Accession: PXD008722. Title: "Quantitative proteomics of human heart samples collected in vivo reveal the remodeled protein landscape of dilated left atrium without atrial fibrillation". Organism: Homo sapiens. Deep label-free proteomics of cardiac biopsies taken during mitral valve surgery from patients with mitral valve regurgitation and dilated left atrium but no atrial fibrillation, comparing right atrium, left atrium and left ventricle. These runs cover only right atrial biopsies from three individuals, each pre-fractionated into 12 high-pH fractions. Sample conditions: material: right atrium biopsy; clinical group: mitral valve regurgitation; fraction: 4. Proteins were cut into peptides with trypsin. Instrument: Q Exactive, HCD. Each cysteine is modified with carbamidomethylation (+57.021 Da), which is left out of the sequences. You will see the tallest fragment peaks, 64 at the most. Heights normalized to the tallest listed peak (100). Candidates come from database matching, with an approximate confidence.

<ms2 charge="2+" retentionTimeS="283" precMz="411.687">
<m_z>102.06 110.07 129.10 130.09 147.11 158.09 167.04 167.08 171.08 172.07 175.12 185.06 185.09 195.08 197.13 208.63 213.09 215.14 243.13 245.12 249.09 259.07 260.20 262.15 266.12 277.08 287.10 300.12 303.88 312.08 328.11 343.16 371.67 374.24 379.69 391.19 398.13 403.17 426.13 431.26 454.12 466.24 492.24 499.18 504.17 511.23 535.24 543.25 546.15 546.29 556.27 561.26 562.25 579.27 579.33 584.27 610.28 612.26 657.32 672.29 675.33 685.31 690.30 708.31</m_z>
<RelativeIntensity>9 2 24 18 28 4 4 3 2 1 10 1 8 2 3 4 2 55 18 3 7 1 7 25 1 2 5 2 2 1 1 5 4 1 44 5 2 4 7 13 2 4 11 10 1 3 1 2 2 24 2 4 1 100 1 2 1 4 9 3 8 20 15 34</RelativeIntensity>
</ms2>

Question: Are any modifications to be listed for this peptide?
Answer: Yes (oxidation on M1).

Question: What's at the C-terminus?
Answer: Lysine [K].

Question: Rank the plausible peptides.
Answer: M(+15.99)EDGNIK
Match confidence: 0.99
Other candidates: none in contention

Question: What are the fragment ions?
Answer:
- 379.69: precursor-CH4SO++
- 147.11: y_1
- 129.10: y_1-H2O
- 546.29: y_5
- 130.09: y_1-NH3
- 431.26: y_4
- 499.18: b_5-CH4SO
- 102.06: Imm-E
- 657.32: y_6-H2O
- 675.33: y_6
- 249.09: a_2
- 260.20: y_2
- 287.10: DGN internal
- 612.26: b_6-CH4SO
- 403.17: precursor-NH3++
- 213.09: b_2-CH4SO
- 546.15: b_5-NH3
- 277.08: b_2
- 328.11: b_3-CH4SO
- 259.07: b_2-H2O
- 374.24: y_3